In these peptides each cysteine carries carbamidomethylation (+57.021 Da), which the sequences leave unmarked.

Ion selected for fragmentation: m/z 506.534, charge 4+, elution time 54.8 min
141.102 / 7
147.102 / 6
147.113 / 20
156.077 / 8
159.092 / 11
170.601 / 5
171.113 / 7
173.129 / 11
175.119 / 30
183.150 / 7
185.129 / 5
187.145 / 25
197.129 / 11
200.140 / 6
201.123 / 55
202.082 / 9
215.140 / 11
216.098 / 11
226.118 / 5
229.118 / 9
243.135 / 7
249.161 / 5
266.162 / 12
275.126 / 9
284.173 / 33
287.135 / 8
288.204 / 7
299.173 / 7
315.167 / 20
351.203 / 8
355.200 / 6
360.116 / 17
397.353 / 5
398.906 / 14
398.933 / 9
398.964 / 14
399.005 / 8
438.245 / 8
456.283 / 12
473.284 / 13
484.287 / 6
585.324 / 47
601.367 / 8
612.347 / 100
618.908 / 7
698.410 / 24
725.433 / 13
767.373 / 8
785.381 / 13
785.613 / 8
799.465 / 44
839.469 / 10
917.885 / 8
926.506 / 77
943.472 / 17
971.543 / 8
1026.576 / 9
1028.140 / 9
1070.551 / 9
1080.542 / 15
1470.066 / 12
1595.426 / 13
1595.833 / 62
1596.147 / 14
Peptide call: KVDIEITNALSNIGATVHK, probability 99%
Modifications: none
Elemental formula: C88H151N25O29
Calculated mass: 2022.1110 Da
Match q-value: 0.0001
Organism: Schistosoma mansoni
Order not shown by the fragments: K1-I4, N8-L10, G14-A15, T16-V17
Fragment assignments:
612.347 y6
926.506 y9
585.324 b5
799.465 b7
284.173 y2
698.410 b6
147.113 y1
315.167 int(LSN)
725.433 y7
266.162 y2-H2O
456.283 b4
839.469 y8
287.135 int(TNA)
299.173 int(NAL)
484.287 y4

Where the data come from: The sample is from Schistosoma mansoni. Sample details: material: esophageal fragment; time: adult, 45 days after mouse infection. The proteins had been digested by trypsin.